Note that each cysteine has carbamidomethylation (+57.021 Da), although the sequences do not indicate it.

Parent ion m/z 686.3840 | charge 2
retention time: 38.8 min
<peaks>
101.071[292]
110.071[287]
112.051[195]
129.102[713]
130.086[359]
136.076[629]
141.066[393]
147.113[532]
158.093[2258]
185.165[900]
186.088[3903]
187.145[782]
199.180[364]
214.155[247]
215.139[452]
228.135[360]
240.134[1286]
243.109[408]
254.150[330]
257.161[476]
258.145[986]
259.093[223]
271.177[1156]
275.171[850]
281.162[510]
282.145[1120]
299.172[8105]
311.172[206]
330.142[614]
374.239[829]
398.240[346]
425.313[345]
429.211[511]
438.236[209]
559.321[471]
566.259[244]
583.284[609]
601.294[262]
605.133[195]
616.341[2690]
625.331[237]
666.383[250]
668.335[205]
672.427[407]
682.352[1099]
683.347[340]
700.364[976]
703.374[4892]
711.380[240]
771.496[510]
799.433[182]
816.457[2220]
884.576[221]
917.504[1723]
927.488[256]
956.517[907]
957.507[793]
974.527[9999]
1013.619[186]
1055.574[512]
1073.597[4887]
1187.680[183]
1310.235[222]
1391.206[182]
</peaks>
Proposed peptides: {"NALVGTLSGGQVQK": "high"}
Mods: none | Elemental formula: C58H102N18O20 | Calculated monoisotopic mass: 1370.7518 Da | Mass error: +1.2 ppm | Explained intensity: 80% | Bond coverage: 11 of 13 | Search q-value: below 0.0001 | Measured neutral mass: 1370.753 Da
Labelled peaks: y10 (974.527) | b3 (299.172) | y7 (703.374) | y11 (1073.597) | b2 (186.088) | y6 (616.341) | a2 (158.093) | y8 (816.457) | y9 (917.504) | a3 (271.177) | b3-NH3 (282.145) | y2-NH3 (258.145) | y10-H2O (956.517) | y2 (275.171) | y3 (374.239) | y10-NH3 (957.507) | internal-TL-CO (187.145) | y1-H2O (129.102) | internal-SGGQ (330.142) | y1 (147.113) | b3-H2O (281.162) | y2-H2O (257.161) | y5 (559.321) | internal-TL (215.139) | internal-GGQ (243.109) | internal-QV (228.135) | y1-NH3 (130.086) | b4 (398.240) | Imm-Q (101.071) | b5-NH3 (438.236) | y8-NH3 (799.433)

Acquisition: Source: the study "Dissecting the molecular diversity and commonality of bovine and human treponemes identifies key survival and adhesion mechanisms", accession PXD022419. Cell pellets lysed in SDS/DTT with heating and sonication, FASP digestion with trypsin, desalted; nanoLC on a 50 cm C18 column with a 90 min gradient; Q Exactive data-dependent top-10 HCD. The sample: organism: Treponema phagedenis; material: cell pellet. The protease here was trypsin. The spectra were recorded on Q Exactive.